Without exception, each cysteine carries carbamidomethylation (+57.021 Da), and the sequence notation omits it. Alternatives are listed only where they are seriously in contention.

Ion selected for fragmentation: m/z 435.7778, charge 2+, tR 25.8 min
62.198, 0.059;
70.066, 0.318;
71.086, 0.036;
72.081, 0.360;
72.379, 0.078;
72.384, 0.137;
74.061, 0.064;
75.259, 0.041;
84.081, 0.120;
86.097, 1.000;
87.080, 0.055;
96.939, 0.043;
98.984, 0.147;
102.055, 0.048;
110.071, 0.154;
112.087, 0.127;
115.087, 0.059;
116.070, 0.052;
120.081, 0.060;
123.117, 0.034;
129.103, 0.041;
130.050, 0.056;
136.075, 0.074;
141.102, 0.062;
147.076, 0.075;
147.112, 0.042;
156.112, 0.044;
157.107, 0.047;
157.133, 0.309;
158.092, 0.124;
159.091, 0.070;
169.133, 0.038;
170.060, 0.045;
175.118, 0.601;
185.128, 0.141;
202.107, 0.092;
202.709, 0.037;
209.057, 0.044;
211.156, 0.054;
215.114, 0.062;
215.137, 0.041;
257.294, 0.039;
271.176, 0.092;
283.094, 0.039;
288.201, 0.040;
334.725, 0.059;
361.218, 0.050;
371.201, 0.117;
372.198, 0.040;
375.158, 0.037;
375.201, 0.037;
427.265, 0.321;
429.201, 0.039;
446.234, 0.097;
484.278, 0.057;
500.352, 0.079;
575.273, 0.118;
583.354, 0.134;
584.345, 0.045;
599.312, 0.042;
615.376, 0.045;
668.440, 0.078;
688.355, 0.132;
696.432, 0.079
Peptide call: RVDLVLR 99%
Chemical formula: C38H71N13O10
Monoisotopic mass: 869.5447 Da
Mass error: -4.2 ppm
Cleavages seen: 5 of 6
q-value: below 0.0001
Organism: Nitrospira moscoviensis
Neutral mass: 869.541 Da
Stretches of unproven order: R1-V2
Labelled peaks:
62.198, 0.059 (?);
70.066, 0.318 (?);
71.086, 0.036 (?);
72.081, 0.360 (imm. V);
72.379, 0.078 (?);
72.384, 0.137 (?);
74.061, 0.064 (?);
75.259, 0.041 (?);
84.081, 0.120 (?);
86.097, 1.000 (imm. L/I);
87.080, 0.055 (?);
96.939, 0.043 (?);
98.984, 0.147 (?);
102.055, 0.048 (?);
110.071, 0.154 (?);
112.087, 0.127 (imm. R-NH3);
115.087, 0.059 (?);
116.070, 0.052 (?);
120.081, 0.060 (?);
123.117, 0.034 (?);
129.103, 0.041 (?);
130.050, 0.056 (?);
136.075, 0.074 (?);
141.102, 0.062 (?);
147.076, 0.075 (?);
147.112, 0.042 (?);
156.112, 0.044 (?);
157.107, 0.047 (y1-H2O);
157.133, 0.309 (?);
158.092, 0.124 (y1-NH3);
159.091, 0.070 (?);
169.133, 0.038 (?);
170.060, 0.045 (?);
175.118, 0.601 (y1);
185.128, 0.141 (?);
202.107, 0.092 (?);
202.709, 0.037 (?);
209.057, 0.044 (?);
211.156, 0.054 (?);
215.114, 0.062 (?);
215.137, 0.041 (?);
257.294, 0.039 (?);
271.176, 0.092 (y2-NH3);
283.094, 0.039 (?);
288.201, 0.040 (y2);
334.725, 0.059 (?);
361.218, 0.050 (?);
371.201, 0.117 (b3);
372.198, 0.040 (?);
375.158, 0.037 (?);
375.201, 0.037 (?);
427.265, 0.321 (precursor-NH3²⁺);
429.201, 0.039 (?);
446.234, 0.097 (?);
484.278, 0.057 (b4);
500.352, 0.079 (y4);
575.273, 0.118 (?);
583.354, 0.134 (b5);
584.345, 0.045 (?);
599.312, 0.042 (?);
615.376, 0.045 (y5);
668.440, 0.078 (a6);
688.355, 0.132 (?);
696.432, 0.079 (b6)

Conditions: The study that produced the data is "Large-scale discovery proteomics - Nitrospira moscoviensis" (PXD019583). Sample organism: Nitrospira moscoviensis. Conditions of this sample: run type: fraction series; strain: M-1; genome: NZ_CP011801.1; material: cells; medium: NOB mineral salts medium with nitrite; setting: membrane bioreactor, steady state; extract: soluble protein fraction, high pH reversed-phase fractionated; fraction: high pH fraction 8. Enzyme: trypsin. The spectra were recorded on Q Exactive.